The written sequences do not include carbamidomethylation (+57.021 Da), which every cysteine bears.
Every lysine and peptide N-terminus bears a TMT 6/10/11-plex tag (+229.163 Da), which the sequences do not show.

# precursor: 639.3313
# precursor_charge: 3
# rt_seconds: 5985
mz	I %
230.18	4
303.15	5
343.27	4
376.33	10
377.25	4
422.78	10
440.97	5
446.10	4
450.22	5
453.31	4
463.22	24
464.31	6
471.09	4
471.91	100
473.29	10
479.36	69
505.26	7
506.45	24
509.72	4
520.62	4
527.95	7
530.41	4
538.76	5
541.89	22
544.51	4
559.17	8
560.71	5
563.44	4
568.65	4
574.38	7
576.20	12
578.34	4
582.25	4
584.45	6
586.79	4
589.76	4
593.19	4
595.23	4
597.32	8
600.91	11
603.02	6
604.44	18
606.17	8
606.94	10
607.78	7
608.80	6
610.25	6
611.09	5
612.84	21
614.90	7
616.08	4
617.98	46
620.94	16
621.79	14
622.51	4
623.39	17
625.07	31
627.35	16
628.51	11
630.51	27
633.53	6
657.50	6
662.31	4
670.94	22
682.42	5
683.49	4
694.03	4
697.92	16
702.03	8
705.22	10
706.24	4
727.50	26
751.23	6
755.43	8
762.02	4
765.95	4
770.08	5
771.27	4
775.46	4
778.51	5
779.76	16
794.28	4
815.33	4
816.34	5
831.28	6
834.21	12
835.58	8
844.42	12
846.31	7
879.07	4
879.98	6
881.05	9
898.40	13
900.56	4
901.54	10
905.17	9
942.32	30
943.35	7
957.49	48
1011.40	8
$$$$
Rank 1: LGPGQSEIAEELCQR
Probability: 99%
Precursor mass error: +2.5 ppm; Bonds covered: 9 of 14; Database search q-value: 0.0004; From protein: Myomegalin (PDE4DIP, Q5VU43); Neutral mass: 1914.972 Da
Explained peaks:
- y2, 303.15
- b1, 343.27
- y3, 463.22
- y3 13C, 464.31
- b3-H2O, 479.36
- b8 2+, 506.45
- b9 2+, 541.89
- y4-NH3, 559.17
- y4, 576.20
- y10 2+, 617.98
- b11 2+, 670.94
- b5, 682.42
- y5, 705.22
- y5 13C, 706.24
- b12 2+, 727.50
- y6, 834.21
- b7, 898.40
- y7, 905.17
- b8, 1011.40

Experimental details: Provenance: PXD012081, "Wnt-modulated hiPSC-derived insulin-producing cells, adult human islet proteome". The sample is from Homo sapiens. Digestion enzyme: trypsin. Instrument used: Orbitrap Fusion. Fragmentation used: CID. Fragment masses are of low resolution, good to about 0.5 m/z.